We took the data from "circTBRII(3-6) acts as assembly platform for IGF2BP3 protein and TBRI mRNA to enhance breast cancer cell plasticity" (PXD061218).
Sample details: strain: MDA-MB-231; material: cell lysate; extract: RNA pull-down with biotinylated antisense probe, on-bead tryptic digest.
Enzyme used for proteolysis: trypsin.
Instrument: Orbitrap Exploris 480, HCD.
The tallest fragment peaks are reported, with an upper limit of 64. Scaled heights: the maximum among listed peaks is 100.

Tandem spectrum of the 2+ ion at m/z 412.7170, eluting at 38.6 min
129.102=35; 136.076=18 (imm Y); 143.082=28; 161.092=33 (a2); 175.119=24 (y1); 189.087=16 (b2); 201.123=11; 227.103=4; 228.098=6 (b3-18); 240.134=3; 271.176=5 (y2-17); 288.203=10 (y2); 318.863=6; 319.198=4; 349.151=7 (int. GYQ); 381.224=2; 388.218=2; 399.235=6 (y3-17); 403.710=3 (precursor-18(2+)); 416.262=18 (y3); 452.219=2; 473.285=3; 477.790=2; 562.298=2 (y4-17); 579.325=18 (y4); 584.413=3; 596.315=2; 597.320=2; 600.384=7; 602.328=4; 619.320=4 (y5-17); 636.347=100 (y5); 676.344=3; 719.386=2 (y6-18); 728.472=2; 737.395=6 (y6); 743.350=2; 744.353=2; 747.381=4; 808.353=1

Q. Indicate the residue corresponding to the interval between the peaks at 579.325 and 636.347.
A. The match is glycine (G): gap 57.022, residue mass 57.021.

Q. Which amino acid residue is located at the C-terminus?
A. R, arginine.

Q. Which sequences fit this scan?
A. STGYQIR (confidence 99%)